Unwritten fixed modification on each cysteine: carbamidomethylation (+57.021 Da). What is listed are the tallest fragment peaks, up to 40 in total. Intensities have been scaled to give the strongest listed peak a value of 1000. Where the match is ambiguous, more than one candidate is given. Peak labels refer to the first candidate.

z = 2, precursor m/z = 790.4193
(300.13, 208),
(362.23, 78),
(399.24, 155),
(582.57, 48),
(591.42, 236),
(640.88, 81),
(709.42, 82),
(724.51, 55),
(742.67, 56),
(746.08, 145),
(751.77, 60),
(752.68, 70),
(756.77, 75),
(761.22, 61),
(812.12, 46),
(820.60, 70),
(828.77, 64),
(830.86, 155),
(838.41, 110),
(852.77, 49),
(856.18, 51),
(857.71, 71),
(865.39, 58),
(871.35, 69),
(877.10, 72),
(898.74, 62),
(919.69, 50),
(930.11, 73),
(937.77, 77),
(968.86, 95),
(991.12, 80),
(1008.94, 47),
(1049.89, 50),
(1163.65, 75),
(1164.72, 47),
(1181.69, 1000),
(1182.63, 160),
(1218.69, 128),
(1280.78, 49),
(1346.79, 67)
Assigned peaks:
362.23,y3 +KTN
709.42,y6 +TFV
838.41,y7 +E
1181.69,y10 +PFV
1280.78,y11 +V
640.88,y11(2+)
300.13,b3 +DAL
399.24,b4 +V
871.35,b8
1218.69,b11 +TFV
1346.79,b12 +K
1163.65,y10-H2O
591.42,y10(2+) or y5-NH3
1164.72,y10-H2O+i
1182.63,y10+i
Top candidate: DALVPFVETFVKTN
Est. probability: 0.99
Modified residues: none | Precursor mass error: -3.4 ppm | Bonds covered: 6 of 13 | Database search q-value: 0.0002 | Protein: Dihydroxyacetone kinase 1 (dak1, O13902) | Protein positions: 515-528 | Protein's organism: Schizosaccharomyces pombe | Order taken from the database: D1-L3, P5-V7, T9-V11, T13-N14

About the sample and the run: Sample from Schizosaccharomyces pombe OY26. Sample details: strain: oy26; material: whole cell lysate; extract: in-gel digest with AspN. The peptides come from proteins digested with Asp-N. Instrument: LTQ Orbitrap Elite; fragmentation: CID. Expect fragment mass errors of up to 0.5 m/z.